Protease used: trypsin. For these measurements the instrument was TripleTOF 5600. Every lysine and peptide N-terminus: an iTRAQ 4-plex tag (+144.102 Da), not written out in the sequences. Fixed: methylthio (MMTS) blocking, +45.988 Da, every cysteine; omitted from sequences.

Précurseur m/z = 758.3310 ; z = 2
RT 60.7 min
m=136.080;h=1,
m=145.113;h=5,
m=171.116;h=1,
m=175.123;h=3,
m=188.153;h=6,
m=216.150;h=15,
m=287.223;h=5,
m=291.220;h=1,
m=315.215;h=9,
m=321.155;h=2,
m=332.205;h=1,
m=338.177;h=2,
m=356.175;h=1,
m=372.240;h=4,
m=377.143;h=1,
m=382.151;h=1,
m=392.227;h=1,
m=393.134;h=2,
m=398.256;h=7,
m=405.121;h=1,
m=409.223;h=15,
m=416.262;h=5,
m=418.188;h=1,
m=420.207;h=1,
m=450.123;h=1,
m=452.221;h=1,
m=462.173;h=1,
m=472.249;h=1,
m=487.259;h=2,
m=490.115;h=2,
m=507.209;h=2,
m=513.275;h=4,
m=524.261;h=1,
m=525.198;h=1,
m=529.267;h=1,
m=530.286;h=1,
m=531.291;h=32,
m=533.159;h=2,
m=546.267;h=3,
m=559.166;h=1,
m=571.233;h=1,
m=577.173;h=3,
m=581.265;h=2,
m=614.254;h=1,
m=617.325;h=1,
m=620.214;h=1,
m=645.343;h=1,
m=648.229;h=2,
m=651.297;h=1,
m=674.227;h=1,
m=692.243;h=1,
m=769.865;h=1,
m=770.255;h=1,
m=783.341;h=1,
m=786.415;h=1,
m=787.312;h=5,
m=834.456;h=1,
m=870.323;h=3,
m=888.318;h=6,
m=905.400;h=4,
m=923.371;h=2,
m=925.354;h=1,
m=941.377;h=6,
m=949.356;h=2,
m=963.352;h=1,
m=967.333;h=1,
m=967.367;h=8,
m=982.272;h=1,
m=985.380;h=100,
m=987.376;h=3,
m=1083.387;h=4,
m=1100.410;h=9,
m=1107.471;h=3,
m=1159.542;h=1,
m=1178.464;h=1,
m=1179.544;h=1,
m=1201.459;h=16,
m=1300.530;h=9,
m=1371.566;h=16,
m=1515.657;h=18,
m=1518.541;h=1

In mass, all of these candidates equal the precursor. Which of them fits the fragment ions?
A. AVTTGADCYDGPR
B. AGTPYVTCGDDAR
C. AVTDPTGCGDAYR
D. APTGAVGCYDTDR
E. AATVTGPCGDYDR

The answer is C. For the b and y ions, the match counts are 6 for A, 3 for B, 14 for C, 2 for D and 2 for E.

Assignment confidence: almost certain, 99%
Fragment assignments:
985.38: y(9)+
531.29: b(4)+
1201.46: y(11)+
216.15: b(1)+
409.22: y(3)+
1300.53: y(12)+
1100.41: y(10)+
315.22: b(2)+
967.37: y(9)-H2O+
398.26: b(3)-H2O+
888.32: y(8)+
188.15: a(1)+
416.26: b(3)+
287.22: a(2)+
513.28: b(4)-H2O+
1083.39: y(10)-NH3+
577.17: internal-PTGCGD
1107.47: b(10)+
870.32: y(8)-H2O+
581.27: y(5)+
338.18: y(2)+
321.16: y(2)-NH3+
786.42: b(7)+
770.26: y(7)-NH3+